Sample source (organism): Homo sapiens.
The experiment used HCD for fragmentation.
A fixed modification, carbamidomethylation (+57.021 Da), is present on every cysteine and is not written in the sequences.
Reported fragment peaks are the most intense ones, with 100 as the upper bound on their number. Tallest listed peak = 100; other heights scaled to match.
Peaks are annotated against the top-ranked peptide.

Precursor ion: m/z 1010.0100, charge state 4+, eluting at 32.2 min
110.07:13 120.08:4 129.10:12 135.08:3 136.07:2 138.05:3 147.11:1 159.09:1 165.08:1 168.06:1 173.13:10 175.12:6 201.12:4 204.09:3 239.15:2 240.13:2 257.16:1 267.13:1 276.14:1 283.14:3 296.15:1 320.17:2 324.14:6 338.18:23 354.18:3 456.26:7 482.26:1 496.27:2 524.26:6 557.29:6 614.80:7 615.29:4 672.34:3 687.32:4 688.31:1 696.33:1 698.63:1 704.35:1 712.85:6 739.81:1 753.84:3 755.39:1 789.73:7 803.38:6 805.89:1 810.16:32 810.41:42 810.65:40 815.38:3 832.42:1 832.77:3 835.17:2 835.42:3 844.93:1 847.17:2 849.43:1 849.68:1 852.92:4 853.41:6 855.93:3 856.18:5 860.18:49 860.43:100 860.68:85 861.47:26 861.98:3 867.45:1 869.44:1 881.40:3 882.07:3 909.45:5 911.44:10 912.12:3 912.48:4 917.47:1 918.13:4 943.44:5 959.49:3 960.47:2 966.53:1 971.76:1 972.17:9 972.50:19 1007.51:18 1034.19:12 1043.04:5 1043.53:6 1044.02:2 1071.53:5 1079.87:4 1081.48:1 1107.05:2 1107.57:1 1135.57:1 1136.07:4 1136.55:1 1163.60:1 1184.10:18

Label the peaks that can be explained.
y1: 175.12
y7: 755.39
y8^2: 456.26
y10^2: 557.29
y11^2: 614.80
y13^2: 753.84
y14^2: 803.38
y15^2: 852.92
y16^2: 909.45
y18^2: 1007.51
y19^2: 1043.04
y20^2: 1107.05
y21^2: 1135.57
y22^2: 1184.10
y22^3: 789.73
y23^3: 832.42
y26^3: 972.17
y27^3: 1034.19
y28^3: 1079.87
imm(H): 110.07
imm(Y): 136.07
imm(W): 159.09
y15^2 M+1: 853.41

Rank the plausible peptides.
NNIGSKSVHWYQQKPGQAPVLVVYDDSDRPSGIPER
ID confidence: very strong, 99%
Competing matches: none close

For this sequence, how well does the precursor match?
Theory gives m/z 1010.0121; the error is then -2.0 ppm.

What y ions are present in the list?
y1, y7, y8, y10, y11, y13, y14, y15, y16, y18, y19, y20, y21, y22, y23, y26, y27 and y28.

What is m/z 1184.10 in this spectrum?
The signal at m/z 1184.10 is annotated y22^2: the last 22 residues (PGQAPVLVVYDDSDRPSGIPER), charge 2+.